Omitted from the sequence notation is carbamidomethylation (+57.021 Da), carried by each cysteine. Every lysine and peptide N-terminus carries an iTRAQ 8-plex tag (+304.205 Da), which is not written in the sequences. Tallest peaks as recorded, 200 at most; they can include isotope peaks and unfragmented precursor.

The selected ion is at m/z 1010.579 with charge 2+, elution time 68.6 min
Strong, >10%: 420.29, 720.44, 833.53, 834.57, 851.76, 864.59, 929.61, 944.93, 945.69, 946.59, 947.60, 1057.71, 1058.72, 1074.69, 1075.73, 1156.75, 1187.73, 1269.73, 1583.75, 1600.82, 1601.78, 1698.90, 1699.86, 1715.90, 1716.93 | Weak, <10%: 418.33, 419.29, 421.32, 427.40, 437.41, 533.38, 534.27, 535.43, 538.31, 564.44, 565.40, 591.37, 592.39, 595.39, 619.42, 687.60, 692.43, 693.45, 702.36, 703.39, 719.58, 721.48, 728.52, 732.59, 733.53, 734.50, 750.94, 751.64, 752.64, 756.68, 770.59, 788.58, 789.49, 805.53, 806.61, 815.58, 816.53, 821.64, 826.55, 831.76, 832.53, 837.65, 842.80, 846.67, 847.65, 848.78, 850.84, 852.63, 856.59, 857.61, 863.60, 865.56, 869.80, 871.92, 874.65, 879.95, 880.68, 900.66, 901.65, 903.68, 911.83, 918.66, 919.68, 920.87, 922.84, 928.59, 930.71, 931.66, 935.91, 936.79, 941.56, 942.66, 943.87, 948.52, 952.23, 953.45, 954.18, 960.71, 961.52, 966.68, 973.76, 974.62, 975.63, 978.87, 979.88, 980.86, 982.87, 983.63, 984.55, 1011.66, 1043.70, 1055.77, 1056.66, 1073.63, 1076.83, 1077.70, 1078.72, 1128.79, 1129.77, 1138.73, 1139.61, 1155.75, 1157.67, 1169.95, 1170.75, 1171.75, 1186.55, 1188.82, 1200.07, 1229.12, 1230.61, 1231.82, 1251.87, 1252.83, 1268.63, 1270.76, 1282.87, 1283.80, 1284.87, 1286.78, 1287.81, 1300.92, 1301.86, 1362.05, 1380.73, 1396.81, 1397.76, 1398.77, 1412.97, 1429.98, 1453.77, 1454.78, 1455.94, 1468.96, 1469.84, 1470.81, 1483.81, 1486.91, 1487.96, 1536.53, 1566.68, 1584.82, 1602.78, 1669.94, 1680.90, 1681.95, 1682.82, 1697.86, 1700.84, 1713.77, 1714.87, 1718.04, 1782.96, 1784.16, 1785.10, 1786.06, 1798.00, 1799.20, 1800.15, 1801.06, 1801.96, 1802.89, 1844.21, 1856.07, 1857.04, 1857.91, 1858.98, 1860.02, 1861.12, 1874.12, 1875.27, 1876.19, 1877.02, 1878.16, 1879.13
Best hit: DNGELLPILKGEN
Conf.: confident, 99%
Theoretical neutral mass: 2019.1462 Da
From protein: Glutaredoxin-3 (Glrx3, Q9JLZ1)
Position in protein: 325-337
Observed mass: 2019.143 Da
Labelled peaks:
946.59: b6
1074.69: y7
833.53: b5
1057.71: y7-NH3
720.44: b4
947.60: b6 M+1
851.76: b10++
420.29: b1
1075.73: y7 M+1
1156.75: b8
929.61: b6-NH3
1269.73: b9
1058.72: y7-NH3 M+1
1187.73: y8
864.59: y5
834.57: b5 M+1
928.59: b6-H2O
1300.92: y9
1270.76: b9 M+1
1170.75: y8-NH3
734.50: y4-NH3
1056.66: y7-H2O
534.27: b2
1283.80: y9-NH3
721.48: b4 M+1
930.71: b6-NH3 M+1
816.53: b5-NH3
1157.67: b8 M+1
1188.82: y8 M+1
805.53: a5
591.37: b3
1043.70: b7
1171.75: y8-NH3 M+1
1486.91: y11
692.43: a4
703.39: b4-NH3
865.56: y5 M+1
1139.61: b8-NH3
1301.86: y9 M+1
1251.87: b9-H2O
1282.87: y9-H2O
1284.87: y9-NH3 M+1
421.32: b1 M+1
1468.96: y11-H2O
592.39: b3 M+1
1429.98: y10
702.36: b4-H2O
1487.96: y11 M+1
535.43: b2 M+1

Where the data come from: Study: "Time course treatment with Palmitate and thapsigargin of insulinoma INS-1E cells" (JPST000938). The sample was taken from Rattus rattus. Sample conditions: material: INS-1E insulinoma cells; strain: INS-1E. The digestion used trypsin. The spectra come from LTQ Orbitrap Velos, and fragmentation was by CID. MS2 resolution: low (0.5 m/z tolerance).